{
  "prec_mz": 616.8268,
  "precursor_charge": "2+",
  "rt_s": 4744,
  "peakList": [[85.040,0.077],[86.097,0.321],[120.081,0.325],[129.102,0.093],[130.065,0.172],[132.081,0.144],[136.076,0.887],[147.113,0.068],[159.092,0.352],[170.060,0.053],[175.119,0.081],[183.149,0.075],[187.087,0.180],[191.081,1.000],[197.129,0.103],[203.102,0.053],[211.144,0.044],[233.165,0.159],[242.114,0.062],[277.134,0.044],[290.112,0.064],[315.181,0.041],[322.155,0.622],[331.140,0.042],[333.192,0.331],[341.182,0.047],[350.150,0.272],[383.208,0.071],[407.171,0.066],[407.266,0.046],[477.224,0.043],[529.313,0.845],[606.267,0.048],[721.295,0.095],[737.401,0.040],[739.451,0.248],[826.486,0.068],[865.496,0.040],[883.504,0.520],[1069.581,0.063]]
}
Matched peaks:
mz,ion
147.113,y1
333.192,y2
529.313,y4
739.451,y6
826.486,y7
883.504,y8
1069.581,y9
350.150,b2
407.171,b3
129.102,y1-H2O
315.181,y2-H2O
865.496,y8-H2O
322.155,a2
183.149,internal-PI-CO
197.129,internal-PV
211.144,internal-PI
242.114,internal-GSP
331.140,internal-WGS
383.208,internal-PVW
407.266,internal-PIPV
86.097,immonium L/I
136.076,immonium Y
159.092,immonium W
What it could be:
  YWGSPIPVWK: 0.99
Calculated monoisotopic mass: 1231.6390 Da
Error: +0.1 ppm
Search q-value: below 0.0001
From protein: Isoleucine--tRNA ligase (ileS, A0A4Y3QMR3)
Residues: 529-538

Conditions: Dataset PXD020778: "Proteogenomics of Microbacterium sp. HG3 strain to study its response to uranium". Sample species: Microbacterium sp. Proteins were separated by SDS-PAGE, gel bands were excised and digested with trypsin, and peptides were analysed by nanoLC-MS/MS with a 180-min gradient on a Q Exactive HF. Experimental condition: strain: HG3. Proteins were digested with trypsin. The spectra were recorded on Q Exactive HF.